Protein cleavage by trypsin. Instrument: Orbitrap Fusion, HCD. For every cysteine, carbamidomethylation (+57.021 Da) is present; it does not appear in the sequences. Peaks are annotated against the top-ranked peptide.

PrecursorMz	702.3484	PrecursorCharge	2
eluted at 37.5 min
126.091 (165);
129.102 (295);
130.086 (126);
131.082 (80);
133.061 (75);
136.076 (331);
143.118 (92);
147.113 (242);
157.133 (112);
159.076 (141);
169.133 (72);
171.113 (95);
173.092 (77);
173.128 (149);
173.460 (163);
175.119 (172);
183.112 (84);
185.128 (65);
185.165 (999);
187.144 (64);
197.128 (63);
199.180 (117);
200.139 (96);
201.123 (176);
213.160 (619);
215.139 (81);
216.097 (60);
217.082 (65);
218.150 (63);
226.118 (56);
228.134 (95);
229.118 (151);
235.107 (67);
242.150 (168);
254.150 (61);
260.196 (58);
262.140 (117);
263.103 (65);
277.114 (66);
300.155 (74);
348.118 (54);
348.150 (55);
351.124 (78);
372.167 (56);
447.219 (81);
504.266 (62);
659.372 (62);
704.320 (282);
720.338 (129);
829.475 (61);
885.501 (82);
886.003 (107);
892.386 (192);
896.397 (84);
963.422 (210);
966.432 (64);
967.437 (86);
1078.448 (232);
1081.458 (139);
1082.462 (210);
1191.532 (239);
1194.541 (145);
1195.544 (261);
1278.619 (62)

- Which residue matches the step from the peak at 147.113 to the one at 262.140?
  Subtraction gives 115.027, which matches the residue mass of aspartate (D) (115.027).

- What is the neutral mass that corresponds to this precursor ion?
  It is 1402.682 Da, since (m/z − 1.00728) × 2 gives that value.

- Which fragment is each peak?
  147.113  y1
262.140  y2
504.266  y4
720.338  y6
892.386  y8
963.422  y9
1078.448  y10
1191.532  y11
213.160  b2
129.102  y1-18
130.086  y1-17
185.165  a2
300.155  internal-IDA

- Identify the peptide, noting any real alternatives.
  1. IVIDAGDTDLEDK | confident

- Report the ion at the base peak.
  m/z 185.165 is a2: the first 2 residues (IV), charge 1+, minus CO.

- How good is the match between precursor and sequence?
  Compared with the calculated m/z (702.3487), the error amounts to -0.4 ppm.